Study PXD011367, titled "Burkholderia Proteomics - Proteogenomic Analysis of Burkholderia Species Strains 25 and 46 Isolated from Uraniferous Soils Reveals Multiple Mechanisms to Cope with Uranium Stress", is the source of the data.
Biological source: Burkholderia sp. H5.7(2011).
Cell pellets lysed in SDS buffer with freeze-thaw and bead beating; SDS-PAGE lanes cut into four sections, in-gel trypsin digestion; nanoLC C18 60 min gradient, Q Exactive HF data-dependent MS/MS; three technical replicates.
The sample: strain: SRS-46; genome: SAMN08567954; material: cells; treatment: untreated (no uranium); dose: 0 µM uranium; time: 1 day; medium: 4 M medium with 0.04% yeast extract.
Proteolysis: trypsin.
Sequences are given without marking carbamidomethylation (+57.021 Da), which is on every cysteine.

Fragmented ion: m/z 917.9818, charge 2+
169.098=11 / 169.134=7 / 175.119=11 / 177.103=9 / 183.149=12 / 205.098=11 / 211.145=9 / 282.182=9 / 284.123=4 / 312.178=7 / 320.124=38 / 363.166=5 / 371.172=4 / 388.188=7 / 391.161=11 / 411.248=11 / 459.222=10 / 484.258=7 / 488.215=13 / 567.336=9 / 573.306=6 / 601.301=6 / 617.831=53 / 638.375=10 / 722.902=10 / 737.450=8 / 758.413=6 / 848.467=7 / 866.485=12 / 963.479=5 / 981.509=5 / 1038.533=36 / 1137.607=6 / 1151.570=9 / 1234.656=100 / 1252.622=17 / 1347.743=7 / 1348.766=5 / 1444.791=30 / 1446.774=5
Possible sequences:
* STLPAITSTDSPAYAALR 0.90
Formula: C80H131N21O28
Share of listed intensity explained: 9%
Bond coverage: 5 of 17
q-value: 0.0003
Precursor neutral mass: 1833.949 Da
Peak identities:
169.098=11 none / 169.134=7 none / 175.119=11 y1 / 177.103=9 none / 183.149=12 none / 205.098=11 none / 211.145=9 none / 282.182=9 none / 284.123=4 none / 312.178=7 none / 320.124=38 none / 363.166=5 none / 371.172=4 none / 388.188=7 none / 391.161=11 none / 411.248=11 none / 459.222=10 none / 484.258=7 none / 488.215=13 none / 567.336=9 none / 573.306=6 none / 601.301=6 none / 617.831=53 none / 638.375=10 none / 722.902=10 none / 737.450=8 none / 758.413=6 none / 848.467=7 y8 / 866.485=12 none / 963.479=5 y9 / 981.509=5 none / 1038.533=36 none / 1137.607=6 none / 1151.570=9 y11 / 1234.656=100 none / 1252.622=17 y12 / 1347.743=7 none / 1348.766=5 none / 1444.791=30 none / 1446.774=5 none